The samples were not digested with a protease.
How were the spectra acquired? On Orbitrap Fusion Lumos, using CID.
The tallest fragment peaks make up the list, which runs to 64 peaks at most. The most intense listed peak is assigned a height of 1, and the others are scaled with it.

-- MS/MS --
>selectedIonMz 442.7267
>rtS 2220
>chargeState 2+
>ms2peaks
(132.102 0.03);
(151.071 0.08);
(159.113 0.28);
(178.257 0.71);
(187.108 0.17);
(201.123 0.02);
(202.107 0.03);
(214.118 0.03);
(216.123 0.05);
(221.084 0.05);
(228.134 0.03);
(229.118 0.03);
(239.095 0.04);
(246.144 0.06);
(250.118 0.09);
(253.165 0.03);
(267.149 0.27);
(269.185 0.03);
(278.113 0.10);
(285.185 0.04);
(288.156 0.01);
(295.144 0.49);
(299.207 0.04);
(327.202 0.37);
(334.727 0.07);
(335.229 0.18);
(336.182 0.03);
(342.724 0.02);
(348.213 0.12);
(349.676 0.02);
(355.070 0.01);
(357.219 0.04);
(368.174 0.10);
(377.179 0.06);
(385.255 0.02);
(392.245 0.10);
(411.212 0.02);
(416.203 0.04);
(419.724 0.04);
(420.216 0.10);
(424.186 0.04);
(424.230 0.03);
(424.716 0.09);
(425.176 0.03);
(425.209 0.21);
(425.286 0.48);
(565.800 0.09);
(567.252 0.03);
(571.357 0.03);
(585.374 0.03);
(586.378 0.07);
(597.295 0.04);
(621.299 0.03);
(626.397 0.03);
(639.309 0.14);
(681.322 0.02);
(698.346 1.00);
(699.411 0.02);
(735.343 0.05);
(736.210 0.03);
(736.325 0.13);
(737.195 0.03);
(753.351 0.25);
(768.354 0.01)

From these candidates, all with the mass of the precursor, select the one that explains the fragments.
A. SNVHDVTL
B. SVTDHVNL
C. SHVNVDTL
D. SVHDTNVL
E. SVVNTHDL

Select B (SVTDHVNL). Matched b and y ions: 3 for A, 10 for B, 3 for C, 6 for D and 6 for E.

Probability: 0.90
Annotation:
y6: 698.346
y3-H2O: 327.202
a2: 159.113
b7: 753.351
b2: 187.108
b6: 639.309
b7-NH3: 736.325
b7-H2O(2+): 368.174
b7(2+): 377.179
y2: 246.144
b7-H2O: 735.343
y5: 597.295
y1: 132.102
y2-NH3: 229.118
b6-H2O: 621.299
y2-H2O: 228.134
y6(2+): 349.676
y6-NH3: 681.322
b3: 288.156